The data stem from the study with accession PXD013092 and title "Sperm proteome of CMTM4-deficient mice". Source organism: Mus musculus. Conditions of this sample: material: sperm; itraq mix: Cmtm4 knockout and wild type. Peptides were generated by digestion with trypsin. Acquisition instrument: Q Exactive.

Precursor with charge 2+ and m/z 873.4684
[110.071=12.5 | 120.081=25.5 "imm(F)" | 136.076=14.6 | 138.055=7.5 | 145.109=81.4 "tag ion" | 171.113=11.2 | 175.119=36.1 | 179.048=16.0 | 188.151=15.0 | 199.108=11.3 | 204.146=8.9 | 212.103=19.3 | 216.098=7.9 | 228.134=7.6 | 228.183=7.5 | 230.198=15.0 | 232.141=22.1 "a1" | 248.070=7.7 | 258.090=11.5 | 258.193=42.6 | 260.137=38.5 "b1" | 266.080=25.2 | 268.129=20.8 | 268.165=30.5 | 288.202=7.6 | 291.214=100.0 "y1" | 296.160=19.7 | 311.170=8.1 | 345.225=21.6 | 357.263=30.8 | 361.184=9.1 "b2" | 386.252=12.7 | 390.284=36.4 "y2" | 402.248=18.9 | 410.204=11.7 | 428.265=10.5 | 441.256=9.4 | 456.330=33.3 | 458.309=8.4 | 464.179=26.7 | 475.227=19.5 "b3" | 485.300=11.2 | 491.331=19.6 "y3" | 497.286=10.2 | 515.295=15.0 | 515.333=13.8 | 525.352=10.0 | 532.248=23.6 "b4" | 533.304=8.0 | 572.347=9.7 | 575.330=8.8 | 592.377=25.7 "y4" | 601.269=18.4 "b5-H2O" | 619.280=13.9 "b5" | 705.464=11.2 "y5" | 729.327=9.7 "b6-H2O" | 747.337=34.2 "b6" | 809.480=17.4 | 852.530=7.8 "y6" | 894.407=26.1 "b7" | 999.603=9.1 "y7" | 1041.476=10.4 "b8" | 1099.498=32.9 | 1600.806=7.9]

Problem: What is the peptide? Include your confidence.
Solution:
1. [+144.1021]-DTNGSQFFITTVK[+144.1021] (prob. 99%)

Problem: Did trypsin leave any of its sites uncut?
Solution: No missed sites.

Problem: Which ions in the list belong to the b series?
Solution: b1, b2, b3, b4, b5, b6, b7 and b8.